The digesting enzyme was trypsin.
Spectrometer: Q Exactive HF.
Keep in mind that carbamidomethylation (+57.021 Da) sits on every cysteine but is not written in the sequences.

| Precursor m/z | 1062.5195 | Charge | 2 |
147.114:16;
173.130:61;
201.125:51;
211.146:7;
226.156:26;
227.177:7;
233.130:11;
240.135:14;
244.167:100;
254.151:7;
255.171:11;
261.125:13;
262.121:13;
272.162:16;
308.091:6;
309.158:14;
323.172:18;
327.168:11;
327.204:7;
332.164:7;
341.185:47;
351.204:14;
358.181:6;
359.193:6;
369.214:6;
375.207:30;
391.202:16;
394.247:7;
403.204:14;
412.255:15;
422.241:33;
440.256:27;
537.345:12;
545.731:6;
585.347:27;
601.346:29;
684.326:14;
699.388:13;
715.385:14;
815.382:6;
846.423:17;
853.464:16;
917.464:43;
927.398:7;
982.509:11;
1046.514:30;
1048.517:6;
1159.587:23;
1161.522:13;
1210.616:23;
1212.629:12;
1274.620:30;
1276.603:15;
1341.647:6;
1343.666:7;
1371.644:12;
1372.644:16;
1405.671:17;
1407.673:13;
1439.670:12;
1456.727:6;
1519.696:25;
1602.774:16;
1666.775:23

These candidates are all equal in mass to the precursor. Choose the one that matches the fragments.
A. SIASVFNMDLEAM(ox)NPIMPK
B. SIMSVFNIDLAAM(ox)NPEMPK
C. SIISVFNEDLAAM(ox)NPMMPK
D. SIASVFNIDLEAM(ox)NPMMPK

A, that is, SIASVFNMDLEAM(ox)NPIMPK.

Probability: 0.90
Other candidates: SIASVFNMDLEAMNPIM(ox)PK, probability 0.10
Fragment annotation for the leading candidate:
147.11: y1
173.13: a2
201.13: b2
211.15: internal-PI
226.16: y2-H2O
244.17: y2
254.15: b3-H2O
262.12: internal-FN
272.16: b3
341.19: b4-H2O
358.18: y3-NH3
359.19: b4
375.21: y3
440.26: b5-H2O
585.35: y5
699.39: y6
846.42: y7
853.46: y8-CH4SO
917.46: y8
982.51: y9-CH4SO
1046.51: y9
1159.59: y10
1210.62: y11-CH4SO
1274.62: y11
1405.67: y12
1519.70: y13
1602.77: y14-CH4SO
1666.78: y14